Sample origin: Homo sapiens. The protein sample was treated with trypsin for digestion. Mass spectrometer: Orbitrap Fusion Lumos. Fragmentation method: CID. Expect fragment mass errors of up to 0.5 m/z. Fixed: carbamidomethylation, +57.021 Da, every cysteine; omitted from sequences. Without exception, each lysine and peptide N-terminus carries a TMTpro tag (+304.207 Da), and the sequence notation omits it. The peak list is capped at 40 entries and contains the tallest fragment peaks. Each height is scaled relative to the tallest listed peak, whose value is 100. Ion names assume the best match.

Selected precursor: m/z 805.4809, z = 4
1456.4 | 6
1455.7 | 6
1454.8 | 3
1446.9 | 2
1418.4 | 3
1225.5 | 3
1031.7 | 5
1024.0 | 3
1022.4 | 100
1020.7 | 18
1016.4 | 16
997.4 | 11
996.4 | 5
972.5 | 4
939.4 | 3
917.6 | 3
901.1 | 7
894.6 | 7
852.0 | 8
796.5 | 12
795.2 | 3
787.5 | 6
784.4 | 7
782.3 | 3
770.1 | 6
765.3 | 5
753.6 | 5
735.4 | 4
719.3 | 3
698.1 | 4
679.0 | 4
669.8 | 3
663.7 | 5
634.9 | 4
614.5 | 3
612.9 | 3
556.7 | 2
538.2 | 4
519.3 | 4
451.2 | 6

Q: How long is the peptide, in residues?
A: 17 residues.

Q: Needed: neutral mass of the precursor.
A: That works out to 3217.894 Da: (m/z − 1.00728) × 4.

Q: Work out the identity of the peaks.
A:
451.2,y1
519.3,b2
614.5,y5^2+
679.0,y6^2+
719.3,b4
735.4,y7^2+
796.5,y12^3+
852.0,b14^3+
1016.4,y9^2+

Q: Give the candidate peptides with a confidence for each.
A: VDSLLENLEKIEKEQSK
Probability correct: 99%
Runners-up: nothing close